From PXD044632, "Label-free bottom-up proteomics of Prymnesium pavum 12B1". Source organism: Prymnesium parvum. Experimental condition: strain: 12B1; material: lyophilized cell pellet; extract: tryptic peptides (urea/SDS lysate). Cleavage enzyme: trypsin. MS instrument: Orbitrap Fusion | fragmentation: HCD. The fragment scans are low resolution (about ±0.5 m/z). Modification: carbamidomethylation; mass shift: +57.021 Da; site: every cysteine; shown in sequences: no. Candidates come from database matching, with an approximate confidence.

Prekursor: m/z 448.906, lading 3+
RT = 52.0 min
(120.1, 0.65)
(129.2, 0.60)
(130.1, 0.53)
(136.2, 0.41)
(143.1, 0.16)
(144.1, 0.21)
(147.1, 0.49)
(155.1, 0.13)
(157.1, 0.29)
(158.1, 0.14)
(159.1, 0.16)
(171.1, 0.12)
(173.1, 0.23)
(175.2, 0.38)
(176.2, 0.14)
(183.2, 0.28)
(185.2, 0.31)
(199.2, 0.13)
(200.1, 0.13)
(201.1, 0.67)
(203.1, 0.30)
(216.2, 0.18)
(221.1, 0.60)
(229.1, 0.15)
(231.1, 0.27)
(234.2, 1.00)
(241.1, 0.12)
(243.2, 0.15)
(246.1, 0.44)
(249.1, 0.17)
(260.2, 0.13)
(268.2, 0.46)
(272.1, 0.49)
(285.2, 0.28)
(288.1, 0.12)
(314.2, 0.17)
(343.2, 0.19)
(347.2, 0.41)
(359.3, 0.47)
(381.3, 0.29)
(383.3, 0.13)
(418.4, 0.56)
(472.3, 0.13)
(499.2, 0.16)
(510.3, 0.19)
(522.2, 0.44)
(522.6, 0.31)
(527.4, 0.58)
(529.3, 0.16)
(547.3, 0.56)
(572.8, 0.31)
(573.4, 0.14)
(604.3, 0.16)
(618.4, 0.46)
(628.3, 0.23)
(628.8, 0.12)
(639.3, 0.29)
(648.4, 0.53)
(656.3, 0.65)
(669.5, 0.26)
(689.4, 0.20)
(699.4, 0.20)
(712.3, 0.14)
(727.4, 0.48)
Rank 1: QRLEEAAEALSK - near certain
PTMs: none
Intensity explained: 36%
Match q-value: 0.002
From protein: Clathrin light chain (AB1Y20_006452, A0AB34IZU8)
Taxon: Prymnesium parvum
Neutral mass: 1343.696 Da
Order taken from the database: Q1-R2, L3-E4
Annotation:
mz,ion
147.1,y1+
234.2,y2+
347.2,y3+
418.4,y4+
547.3,y5+
618.4,y6+
689.4,y7+
285.2,b2+
143.1,b2++
527.4,b4+
656.3,b5+
727.4,b6+
216.2,y2-H2O+
529.3,y5-H2O+
381.3,b3-NH3+
510.3,b4-NH3+
639.3,b5-NH3+
628.3,a5+